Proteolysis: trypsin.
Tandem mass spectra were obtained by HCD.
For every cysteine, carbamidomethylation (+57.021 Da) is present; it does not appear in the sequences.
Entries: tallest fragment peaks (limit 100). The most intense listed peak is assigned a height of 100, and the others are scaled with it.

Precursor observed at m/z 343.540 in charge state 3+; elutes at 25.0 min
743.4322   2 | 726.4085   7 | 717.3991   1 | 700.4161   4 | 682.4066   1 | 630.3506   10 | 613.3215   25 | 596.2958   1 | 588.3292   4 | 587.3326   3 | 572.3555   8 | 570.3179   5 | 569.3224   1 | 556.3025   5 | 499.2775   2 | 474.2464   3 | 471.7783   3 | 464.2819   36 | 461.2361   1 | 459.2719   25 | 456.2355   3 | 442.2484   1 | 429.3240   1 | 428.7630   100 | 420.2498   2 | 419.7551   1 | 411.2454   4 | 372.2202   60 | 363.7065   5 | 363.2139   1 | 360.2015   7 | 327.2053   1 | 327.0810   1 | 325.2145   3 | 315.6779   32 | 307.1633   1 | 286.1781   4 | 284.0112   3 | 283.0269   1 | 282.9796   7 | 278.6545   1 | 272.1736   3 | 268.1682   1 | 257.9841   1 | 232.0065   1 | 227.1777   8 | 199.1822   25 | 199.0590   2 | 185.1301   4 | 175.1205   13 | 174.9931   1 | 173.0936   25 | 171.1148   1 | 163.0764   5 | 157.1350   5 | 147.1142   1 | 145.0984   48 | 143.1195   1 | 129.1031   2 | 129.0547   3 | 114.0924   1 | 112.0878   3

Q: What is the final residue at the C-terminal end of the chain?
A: R, that is, arginine.

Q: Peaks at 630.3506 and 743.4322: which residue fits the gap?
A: A residue mass of 113.0841, that of leucine or isoleucine (L/I), matches the observed gap of 113.0816.

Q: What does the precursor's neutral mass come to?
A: Mass (neutral) 1027.598 Da, computed as (m/z − 1.00728) × 3.

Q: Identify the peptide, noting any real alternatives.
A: TALLGGGQRR, probability 0.99

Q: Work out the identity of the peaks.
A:
y8²⁺ 428.7630
y7²⁺ 372.2202
a2 145.0984
y9²⁺ 464.2819
y6²⁺ 315.6779
y6-NH3 613.3215
b2 173.0936
internal LL-CO 199.1822
y1 175.1205
y6 630.3506
internal LL 227.1777
y7-NH3 726.4085
internal AL-CO 157.1350
y5-NH3 556.3025
y7-NH3²⁺ 363.7065
internal AL 185.1301
b3 286.1781
Imm-R-NH3 112.0878
y7 743.4322
y8-NH3²⁺ 420.2498
y4-NH3 499.2775
y5-NH3²⁺ 278.6545
y6-NH3²⁺ 307.1633
internal LG-CO 143.1195
internal LG 171.1148
b3-H2O 268.1682

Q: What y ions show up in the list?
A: y1, y6, y7, y8 and y9.

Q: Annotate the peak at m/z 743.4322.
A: What appears at m/z 743.4322 is y7, namely the last 7 residues (LGGGQRR), charge 1+.